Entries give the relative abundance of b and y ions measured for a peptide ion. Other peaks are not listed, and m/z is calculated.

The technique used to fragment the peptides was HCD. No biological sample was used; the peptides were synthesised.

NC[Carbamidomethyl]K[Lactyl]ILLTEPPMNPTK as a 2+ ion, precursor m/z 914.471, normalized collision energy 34
784.402 <100> (y7)
1240.661 <30> (y11)
1127.577 <23> (y10)
1014.492 <21> (y9)
345.213 <17> (y3)
147.113 <13> (y1)
913.445 <13> (y8)
1353.745 <11> (y12)
459.256 <6> (y4)
687.349 <5> (y6)
248.160 <3> (y2)

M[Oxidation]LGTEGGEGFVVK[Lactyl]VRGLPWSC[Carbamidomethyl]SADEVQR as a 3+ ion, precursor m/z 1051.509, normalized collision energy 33
531.289 <100> (y4)
175.119 <36> (y1)
804.385 <29> (y7)
402.246 <26> (y3)
717.353 <17> (y6)
303.178 <10> (y2)
646.315 <9> (y5)
662.281 <6> (b7)

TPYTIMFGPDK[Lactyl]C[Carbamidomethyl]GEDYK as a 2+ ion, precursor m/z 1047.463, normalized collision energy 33
362.171 <100> (b3)
463.219 <88> (b4)
1240.515 <73> (y10)
147.113 <61> (y1)
310.176 <56> (y2)
611.267 <43> (y5)
576.303 <38> (b5)
199.108 <37> (b2)
425.203 <14> (y3)

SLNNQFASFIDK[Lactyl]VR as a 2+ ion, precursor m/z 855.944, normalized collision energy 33
1007.552 <100> (y8)
1154.620 <88> (y9)
936.515 <71> (y7)
474.303 <28> (y3)
175.119 <28> (y1)
849.483 <26> (y6)
702.414 <21> (y5)
589.330 <21> (y4)
1282.679 <20> (y10)
201.123 <16> (b2)
1396.722 <12> (y11)
429.209 <10> (b4)
557.268 <8> (b5)
274.187 <8> (y2)
315.166 <6> (b3)
1510.765 <4> (y12)
704.336 <3> (b6)

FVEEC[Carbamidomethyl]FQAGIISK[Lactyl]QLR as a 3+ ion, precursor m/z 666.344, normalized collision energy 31
703.410 <100> (y5)
816.494 <92> (y6)
986.599 <40> (y8)
175.119 <39> (y1)
1057.636 <31> (y9)
616.378 <28> (y4)
247.144 <27> (b2)
352.208 <20> (y5^2)
929.578 <18> (y7)
416.262 <17> (y3)
408.751 <15> (y6^2)
288.203 <14> (y2)
376.187 <10> (b3)
505.229 <6> (b4)
1185.695 <3> (y10)
308.692 <3> (y4^2)
1068.446 <2> (b9)
465.293 <1> (y7^2)
593.351 <1> (y10^2)
1581.762 <1> (b13)